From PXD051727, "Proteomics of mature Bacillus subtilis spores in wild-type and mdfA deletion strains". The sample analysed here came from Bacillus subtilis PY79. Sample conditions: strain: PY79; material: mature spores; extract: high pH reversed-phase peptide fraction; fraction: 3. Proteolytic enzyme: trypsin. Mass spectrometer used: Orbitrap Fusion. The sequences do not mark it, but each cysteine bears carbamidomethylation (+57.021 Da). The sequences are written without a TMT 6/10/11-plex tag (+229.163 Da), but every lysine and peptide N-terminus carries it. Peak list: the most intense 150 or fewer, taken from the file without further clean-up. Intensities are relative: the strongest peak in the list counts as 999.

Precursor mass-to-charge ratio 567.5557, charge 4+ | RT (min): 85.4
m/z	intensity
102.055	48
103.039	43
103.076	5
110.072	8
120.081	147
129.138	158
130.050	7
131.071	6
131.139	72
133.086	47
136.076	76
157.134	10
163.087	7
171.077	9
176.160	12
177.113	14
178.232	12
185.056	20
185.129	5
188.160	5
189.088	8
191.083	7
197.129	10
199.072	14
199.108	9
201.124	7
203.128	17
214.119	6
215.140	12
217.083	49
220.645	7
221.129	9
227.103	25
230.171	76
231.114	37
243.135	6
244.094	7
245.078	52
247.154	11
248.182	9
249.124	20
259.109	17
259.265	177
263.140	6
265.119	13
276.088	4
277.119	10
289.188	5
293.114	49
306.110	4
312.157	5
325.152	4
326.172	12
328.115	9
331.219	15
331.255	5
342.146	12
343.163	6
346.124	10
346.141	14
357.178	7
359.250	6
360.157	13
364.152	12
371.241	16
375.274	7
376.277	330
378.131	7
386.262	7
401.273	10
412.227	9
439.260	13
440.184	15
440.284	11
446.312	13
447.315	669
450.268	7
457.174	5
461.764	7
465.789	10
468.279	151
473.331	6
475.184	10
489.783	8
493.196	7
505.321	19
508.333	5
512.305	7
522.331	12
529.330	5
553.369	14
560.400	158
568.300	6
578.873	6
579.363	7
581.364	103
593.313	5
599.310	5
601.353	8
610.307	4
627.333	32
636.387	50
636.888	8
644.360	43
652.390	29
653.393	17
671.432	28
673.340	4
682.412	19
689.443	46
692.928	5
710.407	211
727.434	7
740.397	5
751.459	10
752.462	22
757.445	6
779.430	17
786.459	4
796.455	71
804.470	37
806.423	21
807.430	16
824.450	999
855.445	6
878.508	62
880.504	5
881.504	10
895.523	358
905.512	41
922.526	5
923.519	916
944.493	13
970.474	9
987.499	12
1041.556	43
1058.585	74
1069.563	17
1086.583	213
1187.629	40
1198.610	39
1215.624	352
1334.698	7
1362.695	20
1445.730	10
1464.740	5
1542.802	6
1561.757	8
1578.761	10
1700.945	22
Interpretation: THIENVYEFTDELAK
How sure: almost certain, 99%
Other possibilities: n/a
PTMs: only the fixed ones | Error: +2.2 ppm | Explained intensity: 83% | Protein match: Protein hit (hit, O07513) | Position in protein: 48-62 | Neutral mass: 2266.194 Da
Ions assigned: {"102.055": "immonium E", "110.072": "immonium H", "120.081": "immonium F", "129.138": "reporter", "131.139": "reporter", "136.076": "immonium Y", "157.134": "internal LA-28", "185.129": "internal LA", "189.088": "internal TD-28", "199.072": "internal TD-18", "214.119": "internal NV", "215.140": "internal IE-28", "217.083": "internal TD", "221.129": "internal FT-28", "230.171": "cleaved tag", "231.114": "internal FT-18", "243.135": "internal IE", "244.094": "internal EN", "245.078": "internal DE", "249.124": "internal FT", "259.109": "internal EF-18", "263.140": "internal VY", "265.119": "internal YE-28", "277.119": "internal EF", "293.114": "internal YE", "325.152": "internal ENV-18", "328.115": "internal TDE-18", "331.219": "b1", "343.163": "internal ENV", "346.124": "internal TDE", "346.141": "internal FTD-18", "357.178": "internal IEN", "359.250": "y1-17", "364.152": "internal FTD", "376.277": "y1", "440.184": "internal YEF", "440.284": "a2", "447.315": "y2", "450.268": "b2-18", "468.279": "b2", "493.196": "internal EFTD", "553.369": "a3", "560.400": "y3", "581.364": "b3", "599.310": "b8-18^2", "671.432": "y4-18", "673.340": "b9-17^2", "682.412": "a4", "689.443": "y4", "710.407": "b4", "786.459": "y5-18", "796.455": "a5", "804.470": "y5", "824.450": "b5", "895.523": "a6", "905.512": "y6", "923.519": "b6", "1058.585": "a7", "1069.563": "b7-17", "1086.583": "b7", "1187.629": "a8", "1198.610": "b8-17", "1215.624": "b8", "1334.698": "a9", "1362.695": "b9", "1445.730": "b10-18", "1561.757": "b11-17", "1578.761": "b11"}